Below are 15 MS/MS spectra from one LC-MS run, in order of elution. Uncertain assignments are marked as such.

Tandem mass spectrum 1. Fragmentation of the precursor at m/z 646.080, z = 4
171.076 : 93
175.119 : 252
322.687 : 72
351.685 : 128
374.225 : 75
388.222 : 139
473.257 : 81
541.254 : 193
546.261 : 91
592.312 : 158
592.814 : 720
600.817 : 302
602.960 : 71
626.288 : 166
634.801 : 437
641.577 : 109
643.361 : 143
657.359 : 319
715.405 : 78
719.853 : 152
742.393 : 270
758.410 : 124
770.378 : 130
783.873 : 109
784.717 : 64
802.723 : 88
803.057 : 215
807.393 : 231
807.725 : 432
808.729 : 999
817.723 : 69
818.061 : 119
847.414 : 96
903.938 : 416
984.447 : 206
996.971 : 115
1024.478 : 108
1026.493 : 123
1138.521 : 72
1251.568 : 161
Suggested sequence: (+304.21)-GARGEP(+15.99)GPTGLP(+15.99)GPP(+15.99)GERGGP(+15.99)GSR
Match confidence: fair, 75%
Matched peaks: y13++ at 634.801; y19++ at 903.938; b11++ at 657.359; b10++ at 600.817; b13++ at 742.393; y1 at 175.119; y10-NH3 at 984.447; y11-NH3++ at 541.254; y13-NH3++ at 626.288; y13-NH3 at 1251.568; y15++ at 719.853; b5++ at 388.222; y16++ at 770.378; y7++ at 351.685; b5-NH3 at 758.410; y21++ at 996.971; precursor-H2O++++ at 641.577; y18++ at 847.414; P(+15.99)G internal at 171.076; y6 at 546.261; b7++ at 473.257; y12-NH3 at 1138.521; y19+++ at 602.960

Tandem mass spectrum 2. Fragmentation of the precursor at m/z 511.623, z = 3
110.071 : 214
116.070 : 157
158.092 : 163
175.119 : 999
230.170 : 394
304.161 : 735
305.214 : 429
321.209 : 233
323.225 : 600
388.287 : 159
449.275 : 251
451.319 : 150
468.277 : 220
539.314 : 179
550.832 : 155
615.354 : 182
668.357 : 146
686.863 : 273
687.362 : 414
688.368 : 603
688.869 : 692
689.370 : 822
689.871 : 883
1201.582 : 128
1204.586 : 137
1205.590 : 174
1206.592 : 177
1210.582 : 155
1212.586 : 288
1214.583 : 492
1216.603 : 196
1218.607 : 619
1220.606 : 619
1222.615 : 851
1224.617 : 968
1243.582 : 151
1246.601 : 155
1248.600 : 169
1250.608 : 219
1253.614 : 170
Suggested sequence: (+304.21)-YAEK(+304.21)Q(+0.98)ER
Match confidence: firm, 99%
Matched peaks: y1 at 175.119; y2 at 304.161; intact tag at 305.214; b1 at 468.277; b5++ at 615.354; b2 at 539.314; y1-NH3 at 158.092; b4++ at 550.832; b3 at 668.357

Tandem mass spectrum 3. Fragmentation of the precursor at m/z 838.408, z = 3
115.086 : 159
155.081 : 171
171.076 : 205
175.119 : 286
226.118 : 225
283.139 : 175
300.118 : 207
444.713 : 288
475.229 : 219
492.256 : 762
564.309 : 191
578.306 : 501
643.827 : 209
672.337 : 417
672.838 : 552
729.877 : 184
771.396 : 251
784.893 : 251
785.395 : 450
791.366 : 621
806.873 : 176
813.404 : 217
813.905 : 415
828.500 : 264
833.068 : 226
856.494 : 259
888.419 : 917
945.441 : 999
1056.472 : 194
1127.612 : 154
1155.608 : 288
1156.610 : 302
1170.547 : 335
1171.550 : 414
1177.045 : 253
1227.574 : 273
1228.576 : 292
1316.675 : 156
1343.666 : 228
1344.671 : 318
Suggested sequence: (+304.21)-RGPP(+15.99)GAP(+15.99)GEMGPQGPP(+15.99)GEP(+15.99)GFR
Match confidence: speculative, 35%
Matched peaks: y9 at 945.441; y8 at 888.419; y4 at 492.256; y7 at 791.366; b11++ isotope at 672.838; b9++ at 578.306; b13++ isotope at 785.395; b11++ at 672.337; b14++ isotope at 813.905; y11 isotope at 1171.550; y11 at 1170.547; b11 isotope at 1344.671; b9 isotope at 1156.610; y12 isotope at 1228.576; b9 at 1155.608; y8++ at 444.713; y1 at 175.119; y12 at 1227.574; a6 at 828.500; b6 at 856.494; b13++ at 784.893; b11 at 1343.666; PQ internal at 226.118; y4-NH3 at 475.229; b14++ at 813.404; b10++ at 643.827; P(+15.99)GE internal at 300.118; P(+15.99)G internal at 171.076; y10-NH3 at 1056.472; GPQ internal at 283.139; GP internal at 155.081; a9 at 1127.612

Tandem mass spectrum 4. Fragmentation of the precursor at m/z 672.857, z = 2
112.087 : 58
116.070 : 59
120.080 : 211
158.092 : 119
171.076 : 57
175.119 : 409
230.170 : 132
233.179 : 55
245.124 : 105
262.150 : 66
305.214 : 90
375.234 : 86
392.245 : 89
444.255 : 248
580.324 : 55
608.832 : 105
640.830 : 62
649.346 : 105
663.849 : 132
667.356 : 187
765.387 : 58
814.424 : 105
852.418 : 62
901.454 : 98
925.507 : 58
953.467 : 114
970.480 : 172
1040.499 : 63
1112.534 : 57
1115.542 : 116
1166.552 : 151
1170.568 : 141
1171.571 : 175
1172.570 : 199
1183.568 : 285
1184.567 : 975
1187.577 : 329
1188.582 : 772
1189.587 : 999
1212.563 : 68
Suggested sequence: (+304.21)-SFQQ(+0.98)SSLSR
Match confidence: tentative, 45%
Also possible: (+304.21)-SFQ(+0.98)QSSLSR, speculative, 35%; (+304.21)-STSYQEAVR, speculative, 5%
Matched peaks, assuming the first: y1 at 175.119; y4-H2O at 444.255; Imm-F at 120.080; b6 at 970.480; precursor-H2O++ at 663.849; y1-NH3 at 158.092; y8 at 953.467; y2-NH3 at 245.124; intact tag at 305.214; b1 at 392.245; y3 at 375.234; y2 at 262.150; Imm-R-NH3 at 112.087

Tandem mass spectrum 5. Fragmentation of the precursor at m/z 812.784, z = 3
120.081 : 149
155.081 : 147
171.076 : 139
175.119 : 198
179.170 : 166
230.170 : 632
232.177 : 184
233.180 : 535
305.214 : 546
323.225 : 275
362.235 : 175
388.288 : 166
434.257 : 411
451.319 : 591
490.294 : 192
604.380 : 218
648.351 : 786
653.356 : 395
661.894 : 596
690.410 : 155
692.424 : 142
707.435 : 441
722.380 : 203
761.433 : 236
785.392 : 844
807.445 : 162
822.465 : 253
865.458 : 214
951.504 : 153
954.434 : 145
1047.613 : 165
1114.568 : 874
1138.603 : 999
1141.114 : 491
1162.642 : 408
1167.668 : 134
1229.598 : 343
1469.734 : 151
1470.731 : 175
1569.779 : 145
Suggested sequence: unknown

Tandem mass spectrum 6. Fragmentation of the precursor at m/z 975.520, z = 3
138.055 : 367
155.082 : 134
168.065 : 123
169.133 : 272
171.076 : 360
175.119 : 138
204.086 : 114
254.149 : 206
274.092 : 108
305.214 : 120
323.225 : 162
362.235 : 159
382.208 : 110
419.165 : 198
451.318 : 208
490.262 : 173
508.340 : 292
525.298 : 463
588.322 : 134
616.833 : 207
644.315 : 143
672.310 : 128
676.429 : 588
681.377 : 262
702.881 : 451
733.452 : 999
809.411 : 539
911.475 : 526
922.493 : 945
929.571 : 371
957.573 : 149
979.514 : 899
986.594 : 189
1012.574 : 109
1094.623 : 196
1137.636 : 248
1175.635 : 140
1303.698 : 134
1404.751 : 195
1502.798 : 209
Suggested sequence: unidentified

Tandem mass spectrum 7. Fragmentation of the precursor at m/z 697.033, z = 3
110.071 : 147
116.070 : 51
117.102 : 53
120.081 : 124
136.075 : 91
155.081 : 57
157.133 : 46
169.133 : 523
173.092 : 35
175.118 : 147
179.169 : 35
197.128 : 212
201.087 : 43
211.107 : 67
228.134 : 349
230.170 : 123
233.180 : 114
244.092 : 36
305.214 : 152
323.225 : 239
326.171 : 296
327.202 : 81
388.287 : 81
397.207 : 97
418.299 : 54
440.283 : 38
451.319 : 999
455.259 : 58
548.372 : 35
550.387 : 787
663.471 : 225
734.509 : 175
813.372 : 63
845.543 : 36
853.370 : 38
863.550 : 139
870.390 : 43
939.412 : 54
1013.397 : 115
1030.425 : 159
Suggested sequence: VQVQDNEGC(+57.02)PVEALVK(+304.21)
Match confidence: firm, 99%
Matched peaks: y1 at 451.319; y2 at 550.387; PV-CO internal at 169.133; b2 at 228.134; PVE internal at 326.171; y3 at 663.471; PV internal at 197.128; y4 at 734.509; b9 at 1030.425; intact tag at 305.214; y5 at 863.550; b9-NH3 at 1013.397; PVEA internal at 397.207; b3 at 327.202; b2-NH3 at 211.107; b7 at 813.372; b4 at 455.259; EA internal at 201.087; b8 at 870.390; b8-NH3 at 853.370; QD internal at 244.092; y5-H2O at 845.543; EA-CO internal at 173.092

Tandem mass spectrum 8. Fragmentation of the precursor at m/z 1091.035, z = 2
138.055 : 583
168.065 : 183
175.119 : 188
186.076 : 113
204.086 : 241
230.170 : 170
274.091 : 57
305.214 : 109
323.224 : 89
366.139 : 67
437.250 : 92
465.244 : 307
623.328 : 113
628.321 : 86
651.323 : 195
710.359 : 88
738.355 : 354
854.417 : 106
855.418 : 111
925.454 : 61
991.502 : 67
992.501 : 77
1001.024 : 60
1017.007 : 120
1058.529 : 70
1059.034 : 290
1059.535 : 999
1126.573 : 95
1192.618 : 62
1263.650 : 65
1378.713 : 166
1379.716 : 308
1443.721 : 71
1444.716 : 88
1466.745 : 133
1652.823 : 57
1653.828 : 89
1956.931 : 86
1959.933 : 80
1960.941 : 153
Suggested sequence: (+304.21)-C(+57.02)WSPGVTVAPEM(+15.99)C(+57.02)PIR as its M+1 isotope
Match confidence: tentative, 50%
Also possible: (+304.21)-C(+57.02)WSP(+15.99)GVTVAPEMC(+57.02)PIR as its M+1 isotope, speculative, 10%; (+304.21)-C(+57.02)WSPGVTVAPEMC(+57.02)P(+15.99)IR as its M+1 isotope, speculative, 10%; (+304.21)-C(+57.02)WSPGVTVAP(+15.99)EMC(+57.02)PIR as its M+1 isotope, speculative, 10%
Matched peaks, assuming the first: b3 at 738.355; y13-CH4SO isotope at 1379.716; b1 at 465.244; precursor-CH4SO++ isotope at 1059.034; b2 at 651.323; y1 at 175.119; y13-CH4SO at 1378.713; a2 at 623.328; y7-CH4SO isotope at 855.418; intact tag at 305.214; y7-CH4SO at 854.417; a1 at 437.250; a3 at 710.359; y5-CH4SO at 628.321; b6 isotope at 992.501; precursor-CH4SO++ at 1058.529; b6 at 991.502; y8-CH4SO at 925.454

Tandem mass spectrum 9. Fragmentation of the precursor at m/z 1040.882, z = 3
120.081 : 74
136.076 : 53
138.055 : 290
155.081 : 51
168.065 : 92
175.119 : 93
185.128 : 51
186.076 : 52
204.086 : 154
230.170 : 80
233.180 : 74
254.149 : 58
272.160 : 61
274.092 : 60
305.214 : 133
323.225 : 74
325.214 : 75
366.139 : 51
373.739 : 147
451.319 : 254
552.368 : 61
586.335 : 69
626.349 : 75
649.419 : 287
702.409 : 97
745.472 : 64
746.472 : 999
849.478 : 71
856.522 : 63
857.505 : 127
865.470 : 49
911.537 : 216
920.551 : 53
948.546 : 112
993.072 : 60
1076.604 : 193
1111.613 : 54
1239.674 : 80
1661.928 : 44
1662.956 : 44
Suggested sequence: IASFSQNC(+57.02)DIYPGK(+304.21)DFVQPPTK(+304.21)
Match confidence: good, 90%
Matched peaks: y4 at 746.472; y3 at 649.419; y1 at 451.319; y11++ at 911.537; y4++ at 373.739; intact tag at 305.214; y5-NH3 at 857.505; PGK(+304.21)DFV internal at 948.546; PGK(+304.21)D internal at 702.409; y3++ at 325.214; Imm-F at 120.081; PGK(+304.21)DF internal at 849.478; y5-H2O at 856.522; y2 at 552.368; b3 at 272.160; y12++ at 993.072; b3-H2O at 254.149; Imm-Y at 136.076; b2 at 185.128; PG internal at 155.081

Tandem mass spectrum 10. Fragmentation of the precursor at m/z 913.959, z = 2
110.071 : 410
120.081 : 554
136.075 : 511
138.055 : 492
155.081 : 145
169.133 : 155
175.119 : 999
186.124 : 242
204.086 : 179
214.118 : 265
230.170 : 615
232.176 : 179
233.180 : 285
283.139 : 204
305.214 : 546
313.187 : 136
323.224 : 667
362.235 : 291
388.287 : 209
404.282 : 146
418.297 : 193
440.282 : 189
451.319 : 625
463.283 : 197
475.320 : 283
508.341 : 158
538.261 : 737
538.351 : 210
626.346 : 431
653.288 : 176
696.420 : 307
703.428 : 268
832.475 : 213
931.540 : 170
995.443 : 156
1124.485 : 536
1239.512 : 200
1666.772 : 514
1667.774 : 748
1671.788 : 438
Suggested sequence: (+304.21)-GLIDEVNQ(+0.98)DFTN(+0.98)R
Match confidence: fair, 80%
Also possible: (+304.21)-GLIDEVN(+0.98)QDFTN(+0.98)R, speculative, 15%
Matched peaks, assuming the first: y1 at 175.119; y4 at 538.261; Imm-F at 120.081; intact tag at 305.214; y9 at 1124.485; b1 at 362.235; b2 at 475.320; b4 at 703.428; b5 at 832.475; y10 at 1239.512; y5 at 653.288; b6 at 931.540; y8 at 995.443

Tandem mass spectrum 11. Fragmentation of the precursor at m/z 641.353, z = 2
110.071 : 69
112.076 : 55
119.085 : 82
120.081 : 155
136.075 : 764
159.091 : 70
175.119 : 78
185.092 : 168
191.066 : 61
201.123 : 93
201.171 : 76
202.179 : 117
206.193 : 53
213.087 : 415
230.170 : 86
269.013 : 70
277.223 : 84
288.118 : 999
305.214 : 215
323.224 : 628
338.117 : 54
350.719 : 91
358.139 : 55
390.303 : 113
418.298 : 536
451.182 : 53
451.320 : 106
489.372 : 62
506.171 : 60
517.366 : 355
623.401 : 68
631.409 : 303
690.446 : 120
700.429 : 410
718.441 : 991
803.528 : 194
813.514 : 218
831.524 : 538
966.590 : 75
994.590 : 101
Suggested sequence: (+304.21)-LVNSLYPDG
Match confidence: firm, 99%
Cleavage: one end was not made by the enzyme
Matched peaks: y3 at 288.118; b4 at 718.441; Imm-Y at 136.075; b5 at 831.524; b1 at 418.298; PD internal at 213.087; b4-H2O at 700.429; b2 at 517.366; b3 at 631.409; b5-H2O at 813.514; intact tag at 305.214; a5 at 803.528; PD-CO internal at 185.092; a4 at 690.446; a1 at 390.303; b6 at 994.590; SL internal at 201.123; a6 at 966.590; a2 at 489.372; y2 at 191.066; y4 at 451.182

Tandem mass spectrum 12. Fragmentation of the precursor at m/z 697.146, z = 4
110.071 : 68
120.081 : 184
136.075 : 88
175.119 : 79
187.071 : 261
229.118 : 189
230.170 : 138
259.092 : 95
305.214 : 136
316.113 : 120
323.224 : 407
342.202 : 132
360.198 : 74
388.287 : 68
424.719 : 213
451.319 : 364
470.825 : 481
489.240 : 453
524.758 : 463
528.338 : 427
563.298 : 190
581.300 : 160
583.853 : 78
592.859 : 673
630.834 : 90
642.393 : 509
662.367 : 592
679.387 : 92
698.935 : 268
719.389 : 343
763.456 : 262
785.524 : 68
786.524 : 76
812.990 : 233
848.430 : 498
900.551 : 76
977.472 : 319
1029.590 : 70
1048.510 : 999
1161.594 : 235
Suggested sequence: (+304.21)-EEVGEEAIVELVEN(+0.98)GK(+304.21)K(+304.21)
Match confidence: firm, 99%
Matched peaks: b7 at 1048.510; y5++ at 592.859; b3 at 662.367; y6++ at 642.393; b5 at 848.430; y3++ at 470.825; y4++ at 528.338; y1 at 451.319; b4 at 719.389; b6 at 977.472; y7++ at 698.935; y8++ at 763.456; GE internal at 187.071; b8 at 1161.594; y9++ at 812.990; b2 at 563.298; EV internal at 229.118; intact tag at 305.214; IVE internal at 342.202; GEE internal at 316.113; EE internal at 259.092; y5-H2O++ at 583.853

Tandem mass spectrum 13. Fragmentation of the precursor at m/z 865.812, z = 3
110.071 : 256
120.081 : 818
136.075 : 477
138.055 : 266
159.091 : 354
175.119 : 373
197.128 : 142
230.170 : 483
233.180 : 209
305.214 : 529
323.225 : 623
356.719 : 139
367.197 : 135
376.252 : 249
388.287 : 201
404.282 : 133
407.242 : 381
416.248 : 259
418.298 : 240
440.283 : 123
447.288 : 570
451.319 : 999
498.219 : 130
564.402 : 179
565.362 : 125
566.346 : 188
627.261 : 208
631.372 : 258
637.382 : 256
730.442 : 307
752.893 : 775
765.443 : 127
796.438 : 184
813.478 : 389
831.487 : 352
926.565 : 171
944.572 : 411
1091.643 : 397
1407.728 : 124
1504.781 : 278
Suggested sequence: (+304.21)-AAPSVTLFPPSSEELQAN(+0.98)K(+304.21)
Match confidence: firm, 98%
Matched peaks: y1 at 451.319; Imm-F at 120.081; y11++ at 752.893; b2 at 447.288; intact tag at 305.214; b7 at 944.572; b8 at 1091.643; b6-H2O at 813.478; b6 at 831.487; b5 at 730.442; y11 at 1504.781; b4 at 631.372; y3 at 637.382; b1 at 376.252; PPSSEE internal at 627.261; y2 at 566.346; b7-H2O at 926.565; PPSSE internal at 498.219; y4 at 765.443; y10 at 1407.728

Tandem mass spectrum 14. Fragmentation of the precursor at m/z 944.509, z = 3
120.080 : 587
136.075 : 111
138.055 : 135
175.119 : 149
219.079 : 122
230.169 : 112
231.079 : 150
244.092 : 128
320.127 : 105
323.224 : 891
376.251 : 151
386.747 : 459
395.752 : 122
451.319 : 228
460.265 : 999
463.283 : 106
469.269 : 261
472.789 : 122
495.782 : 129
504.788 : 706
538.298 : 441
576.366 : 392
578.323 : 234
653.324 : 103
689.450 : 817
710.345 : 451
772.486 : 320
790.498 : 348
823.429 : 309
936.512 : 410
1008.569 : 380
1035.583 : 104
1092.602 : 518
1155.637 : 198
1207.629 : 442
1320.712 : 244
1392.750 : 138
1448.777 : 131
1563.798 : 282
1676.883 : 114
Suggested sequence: (+304.21)-ASLLTM(+15.99)AFLN(+0.98)GALDGVILGDYLSR
Match confidence: good, 90%
Matched peaks: b4 at 689.450; Imm-F at 120.080; y10 at 1092.602; y6 at 710.345; y11 at 1207.629; y4 at 538.298; y8 at 936.512; b3 at 576.366; b7 at 1008.569; b5 at 790.498; b5-H2O at 772.486; y7 at 823.429; y15 at 1563.798; y12 at 1320.712; b8 at 1155.637; b1 at 376.251; y1 at 175.119; y14 at 1448.777; N(+0.98)GA internal at 244.092; M(+15.99)A internal at 219.079; y16 at 1676.883; Imm-Y at 136.075; b2 at 463.283; TM(+15.99)A internal at 320.127; y9 at 1035.583; y5 at 653.324

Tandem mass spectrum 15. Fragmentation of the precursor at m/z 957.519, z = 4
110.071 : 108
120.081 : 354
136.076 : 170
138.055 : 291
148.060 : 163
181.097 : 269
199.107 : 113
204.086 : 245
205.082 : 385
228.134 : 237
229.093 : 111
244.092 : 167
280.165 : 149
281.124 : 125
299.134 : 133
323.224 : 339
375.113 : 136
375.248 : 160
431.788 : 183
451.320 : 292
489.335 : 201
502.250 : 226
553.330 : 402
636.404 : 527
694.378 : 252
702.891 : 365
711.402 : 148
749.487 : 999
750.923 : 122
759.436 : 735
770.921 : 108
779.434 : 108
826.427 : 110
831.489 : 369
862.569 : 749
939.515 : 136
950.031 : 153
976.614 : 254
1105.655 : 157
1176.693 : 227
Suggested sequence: (+304.21)-AIFILNEANNLGLLDPNSVSLIILVSDGDPTVGE
Match confidence: good, 90%
Cleavage: one end was not made by the enzyme
Matched peaks: b4 at 749.487; b5 at 862.569; b3 at 636.404; y2 at 205.082; Imm-F at 120.081; PT-H2O internal at 181.097; b6 at 976.614; LN internal at 228.134; b8 at 1176.693; y5 at 502.250; b2 at 489.335; NE internal at 244.092; y1 at 148.060; b7 at 1105.655; SDGD internal at 375.113; PNS internal at 299.134; PNS-H2O internal at 281.124; PT internal at 199.107; NN internal at 229.093

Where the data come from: The specimen is from Homo sapiens. Proteins were digested with trypsin. Instrument: Orbitrap Exploris 480 (fragmentation by HCD).